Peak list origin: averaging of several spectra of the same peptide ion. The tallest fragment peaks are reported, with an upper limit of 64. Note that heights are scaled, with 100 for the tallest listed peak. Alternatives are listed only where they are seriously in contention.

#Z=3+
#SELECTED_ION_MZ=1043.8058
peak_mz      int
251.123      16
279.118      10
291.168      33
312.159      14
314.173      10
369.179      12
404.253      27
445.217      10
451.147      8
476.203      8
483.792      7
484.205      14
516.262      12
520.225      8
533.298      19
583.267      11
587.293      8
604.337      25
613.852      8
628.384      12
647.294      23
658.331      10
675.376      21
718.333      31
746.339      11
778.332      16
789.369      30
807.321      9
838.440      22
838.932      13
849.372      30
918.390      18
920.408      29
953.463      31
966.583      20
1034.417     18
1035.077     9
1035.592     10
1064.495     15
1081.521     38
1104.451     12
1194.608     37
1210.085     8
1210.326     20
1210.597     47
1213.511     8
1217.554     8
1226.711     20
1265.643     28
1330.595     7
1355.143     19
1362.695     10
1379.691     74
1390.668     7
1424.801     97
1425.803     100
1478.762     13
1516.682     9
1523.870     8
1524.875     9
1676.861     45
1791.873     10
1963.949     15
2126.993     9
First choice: MM[Oxidation]AAPVGDDVYGDDPTVNALQDYAAELSGK, probability 80%; or M[Oxidation]MAAPVGDDVYGDDPTVNALQDYAAELSGK, probability 15%
Positional isomers that this scan does not fully resolve.
Protein match: Low specificity L-threonine aldolase (ltaE, P75823); Residues: 20-49
Annotated peaks (best match): y3 = 291.17, y4 = 404.25, y5 = 533.30, y6 = 604.34, y7 = 675.38, y8 = 838.44, y9 = 953.46, y10 = 1081.52, y11 = 1194.61, y12 = 1265.64, y13 = 1379.69, y14 = 1478.76, y16 = 1676.86, y16(2+) = 838.93, y17 = 1791.87, y19 = 1963.95, y20 = 2126.99, y26(2+) = 1355.14, y27(2+) = 1390.67, y5-17 = 516.26, y10-17 = 1064.50, int. AEL = 314.17, int. PVGD = 369.18, int. YGDD = 451.15, int. PVGDD = 484.21

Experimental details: Sample: Escherichia coli. Tandem mass spectra were obtained by HCD.